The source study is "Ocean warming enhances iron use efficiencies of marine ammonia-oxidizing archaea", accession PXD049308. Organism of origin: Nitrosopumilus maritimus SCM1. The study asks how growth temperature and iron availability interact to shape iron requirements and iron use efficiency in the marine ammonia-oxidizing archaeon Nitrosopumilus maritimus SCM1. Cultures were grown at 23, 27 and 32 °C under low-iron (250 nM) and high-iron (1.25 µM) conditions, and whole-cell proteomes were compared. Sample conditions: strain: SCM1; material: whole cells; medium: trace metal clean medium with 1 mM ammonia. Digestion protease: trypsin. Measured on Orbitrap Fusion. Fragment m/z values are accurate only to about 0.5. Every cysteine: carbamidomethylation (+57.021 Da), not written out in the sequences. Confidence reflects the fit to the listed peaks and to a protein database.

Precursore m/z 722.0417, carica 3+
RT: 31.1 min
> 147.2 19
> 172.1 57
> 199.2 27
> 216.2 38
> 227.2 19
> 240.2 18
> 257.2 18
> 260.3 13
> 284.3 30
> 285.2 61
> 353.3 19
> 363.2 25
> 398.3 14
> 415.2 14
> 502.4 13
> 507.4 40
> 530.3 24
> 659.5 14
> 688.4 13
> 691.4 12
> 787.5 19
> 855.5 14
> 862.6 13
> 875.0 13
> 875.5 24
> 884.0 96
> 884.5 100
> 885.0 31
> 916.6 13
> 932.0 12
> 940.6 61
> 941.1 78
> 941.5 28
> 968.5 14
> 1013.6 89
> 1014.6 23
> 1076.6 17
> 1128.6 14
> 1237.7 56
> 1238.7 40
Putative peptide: GNIIGTSFHPELTDDLAVHK
Reliability: probable
Modified residues: none
Chemical formula: C96H150N26O31
Theoretical neutral mass: 2163.0960 Da
Mass error: +3.3 ppm
Backbone bonds with an ion: 7 of 19
Protein match: Pyridoxal 5'-phosphate synthase subunit PdxT (pdxT, A9A4S0)
Location: 175-194
Species: Nitrosopumilus maritimus
Precursor neutral mass: 2163.103 Da
Stretches of unproven order: G1-N2, T6-H9, P10-V18
Annotated peaks: 147.2 [y1], 172.1 [b2], 257.2 [a3], 284.3 [y2], 285.2 [b3], 398.3 [b4], 855.5 [y15 2+], 875.0 [y16-H2O 2+], 884.0 [y16 2+], 940.6 [y17 2+], 1237.7 [y11], 1238.7 [y11 isotope]